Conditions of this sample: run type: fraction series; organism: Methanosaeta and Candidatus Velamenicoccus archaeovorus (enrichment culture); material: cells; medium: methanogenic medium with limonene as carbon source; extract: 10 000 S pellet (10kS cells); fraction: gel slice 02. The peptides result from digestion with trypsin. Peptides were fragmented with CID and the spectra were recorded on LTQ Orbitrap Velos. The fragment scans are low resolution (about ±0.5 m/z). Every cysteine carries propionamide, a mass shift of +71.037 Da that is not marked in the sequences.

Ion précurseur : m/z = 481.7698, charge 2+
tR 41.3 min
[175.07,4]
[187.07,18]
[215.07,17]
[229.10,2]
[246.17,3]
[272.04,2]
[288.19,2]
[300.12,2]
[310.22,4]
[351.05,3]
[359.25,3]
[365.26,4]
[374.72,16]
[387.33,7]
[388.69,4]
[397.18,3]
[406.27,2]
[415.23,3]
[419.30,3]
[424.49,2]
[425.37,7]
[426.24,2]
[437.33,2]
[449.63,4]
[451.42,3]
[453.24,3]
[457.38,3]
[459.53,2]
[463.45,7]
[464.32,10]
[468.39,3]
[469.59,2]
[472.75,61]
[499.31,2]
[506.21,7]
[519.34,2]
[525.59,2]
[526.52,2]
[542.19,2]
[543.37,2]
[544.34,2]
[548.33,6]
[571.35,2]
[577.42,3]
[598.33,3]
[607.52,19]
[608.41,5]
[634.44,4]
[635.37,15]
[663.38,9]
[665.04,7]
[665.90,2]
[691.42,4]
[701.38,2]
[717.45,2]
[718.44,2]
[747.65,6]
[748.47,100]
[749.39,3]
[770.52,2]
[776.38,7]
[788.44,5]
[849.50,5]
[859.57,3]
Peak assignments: y1 175.07, a2 187.07, b2 215.07, y2 246.17, b3-H2O 310.22, y3 359.25, y6(2+) 374.72, b4 457.38, precursor-H2O(2+) 472.75, y4 506.21, y5 635.37, b6 717.45, y6 748.47, y6+i 749.39, b7 788.44, y7 849.50
Top candidate: LTLEM(+15.99)LAR (prob. 0.99)
PTMs: oxidation on M5; Monoisotopic mass: 961.5267 Da; Precursor mass error: -1.7 ppm; Explained intensity: 59%; Stretches of unproven order: none